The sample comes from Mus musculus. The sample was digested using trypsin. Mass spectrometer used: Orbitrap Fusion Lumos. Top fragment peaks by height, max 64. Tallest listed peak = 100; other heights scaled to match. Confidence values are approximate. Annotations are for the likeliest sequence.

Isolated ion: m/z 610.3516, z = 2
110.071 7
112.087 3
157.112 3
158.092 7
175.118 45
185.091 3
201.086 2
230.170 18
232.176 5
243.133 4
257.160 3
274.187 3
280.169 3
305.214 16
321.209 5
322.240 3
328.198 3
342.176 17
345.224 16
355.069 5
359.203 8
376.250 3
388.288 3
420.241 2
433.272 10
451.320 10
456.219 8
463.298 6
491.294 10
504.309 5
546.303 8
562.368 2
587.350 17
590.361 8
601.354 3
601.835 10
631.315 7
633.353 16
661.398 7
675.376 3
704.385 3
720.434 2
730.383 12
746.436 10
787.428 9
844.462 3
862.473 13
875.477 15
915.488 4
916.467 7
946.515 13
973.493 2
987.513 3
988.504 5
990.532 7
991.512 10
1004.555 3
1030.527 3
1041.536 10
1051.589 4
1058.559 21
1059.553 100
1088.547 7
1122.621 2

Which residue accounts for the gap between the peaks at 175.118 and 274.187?
A gap of 99.069 fits valine (V), residue mass 99.068.

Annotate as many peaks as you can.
[(112.087, "imm. R-17"), (158.092, "y1-17"), (175.118, "y1"), (257.160, "y2-17"), (274.187, "y2"), (305.214, "cleaved tag"), (328.198, "y3-17"), (345.224, "y3"), (433.272, "b1"), (504.309, "b2"), (587.350, "y5"), (601.835, "precursor-17(2+)"), (633.353, "b3"), (746.436, "b4"), (787.428, "y7"), (875.477, "b5"), (946.515, "b6")]

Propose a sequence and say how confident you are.
(+304.21)-QAELEAVR, 0.99